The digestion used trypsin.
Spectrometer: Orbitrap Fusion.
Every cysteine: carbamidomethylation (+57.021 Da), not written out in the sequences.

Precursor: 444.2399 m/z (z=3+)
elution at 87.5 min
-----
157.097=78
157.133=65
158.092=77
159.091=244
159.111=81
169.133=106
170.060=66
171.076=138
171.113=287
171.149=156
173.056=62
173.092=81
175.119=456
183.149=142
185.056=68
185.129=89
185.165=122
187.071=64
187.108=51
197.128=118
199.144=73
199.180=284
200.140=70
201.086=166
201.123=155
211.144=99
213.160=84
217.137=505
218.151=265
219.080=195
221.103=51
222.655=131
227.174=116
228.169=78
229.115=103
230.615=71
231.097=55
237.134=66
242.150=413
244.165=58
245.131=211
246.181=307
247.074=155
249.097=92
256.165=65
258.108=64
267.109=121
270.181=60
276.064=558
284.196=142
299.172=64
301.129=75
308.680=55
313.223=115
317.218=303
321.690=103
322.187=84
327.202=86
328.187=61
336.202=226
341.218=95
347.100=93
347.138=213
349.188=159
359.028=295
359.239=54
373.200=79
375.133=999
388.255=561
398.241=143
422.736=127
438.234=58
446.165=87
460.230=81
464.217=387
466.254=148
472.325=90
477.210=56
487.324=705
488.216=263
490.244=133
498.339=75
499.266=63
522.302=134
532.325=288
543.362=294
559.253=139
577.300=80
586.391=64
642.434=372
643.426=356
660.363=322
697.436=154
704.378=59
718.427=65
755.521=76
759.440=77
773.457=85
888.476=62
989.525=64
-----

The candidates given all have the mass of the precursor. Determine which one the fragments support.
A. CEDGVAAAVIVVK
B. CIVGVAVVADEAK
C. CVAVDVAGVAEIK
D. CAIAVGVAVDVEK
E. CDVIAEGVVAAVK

Candidate E: CDVIAEGVVAAVK. Matched b and y ions: 1 for A, 1 for B, 0 for C, 2 for D and 11 for E.

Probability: 99%
Matched peaks: b3 at 375.133, y5 at 487.324, y4 at 388.255, b2 at 276.064, int(VAA) at 242.150, y2 at 246.181, y3 at 317.218, b4 at 488.216, a3 at 347.138, int(VIA) at 284.196, b5 at 559.253, int(VVAA) at 341.218, int(GVVA) at 327.202, y3++ at 159.111, y2-H2O at 228.169, int(GVV) at 256.165, int(AEG) at 258.108, y6 at 586.391, int(DVI) at 328.187, int(VVA) at 270.181, y5++ at 244.165, prec-H2O+++ at 438.234
Probably co-isolated: VVHYKPLLDGAIDMAK (4+, m/z 443.25): b2 at 199.144, y2 at 218.151, b3 at 336.202, y3 at 349.188, y4 at 464.217, b4 at 499.266, y5 at 577.300